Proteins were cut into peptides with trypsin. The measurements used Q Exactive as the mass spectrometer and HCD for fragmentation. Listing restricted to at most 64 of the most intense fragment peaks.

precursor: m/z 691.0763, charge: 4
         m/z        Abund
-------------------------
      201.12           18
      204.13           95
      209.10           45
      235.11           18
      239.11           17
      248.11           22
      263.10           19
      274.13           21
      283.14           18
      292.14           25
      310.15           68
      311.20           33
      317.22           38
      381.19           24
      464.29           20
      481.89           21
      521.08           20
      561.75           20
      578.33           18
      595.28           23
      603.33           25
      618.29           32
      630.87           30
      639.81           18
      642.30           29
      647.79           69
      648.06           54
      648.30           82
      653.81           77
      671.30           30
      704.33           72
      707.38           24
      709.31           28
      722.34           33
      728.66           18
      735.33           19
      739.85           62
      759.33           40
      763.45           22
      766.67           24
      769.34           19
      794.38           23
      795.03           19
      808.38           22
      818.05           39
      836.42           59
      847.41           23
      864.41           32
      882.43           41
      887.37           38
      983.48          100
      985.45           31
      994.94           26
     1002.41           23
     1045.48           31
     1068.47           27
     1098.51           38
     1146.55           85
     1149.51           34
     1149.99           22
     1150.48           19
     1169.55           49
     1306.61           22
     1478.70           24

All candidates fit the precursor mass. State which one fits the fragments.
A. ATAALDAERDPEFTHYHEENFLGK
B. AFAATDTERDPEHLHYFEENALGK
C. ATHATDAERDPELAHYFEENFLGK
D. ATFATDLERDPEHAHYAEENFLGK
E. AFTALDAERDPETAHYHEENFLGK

C fits best.

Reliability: 99%
Annotated peaks: y2 +GK (204.13); y3 +L (317.22); y4 +F (464.29); y5 +N (578.33); y6 +E (707.38); y7 +E (836.42); y8 +F (983.48); y9 +Y (1146.55); y10++ +H (642.30); y14++ (847.41); y18+++ (722.34); y20+++ +TD (794.38); y21+++ +A (818.05); y22++++ +H (648.06); b3 +ATH (310.15); b4 +A (381.19); b10 (1068.47); b12++ +PE (647.79); b13++ +L (704.33); b14 +A (1478.70); b14++ (739.85); b15++ +H (808.38); b19+++ (728.66); b20++ +N (1149.51); b20+++ (766.67); b3-H2O (292.14); internal HA (209.10); internal TH (239.11)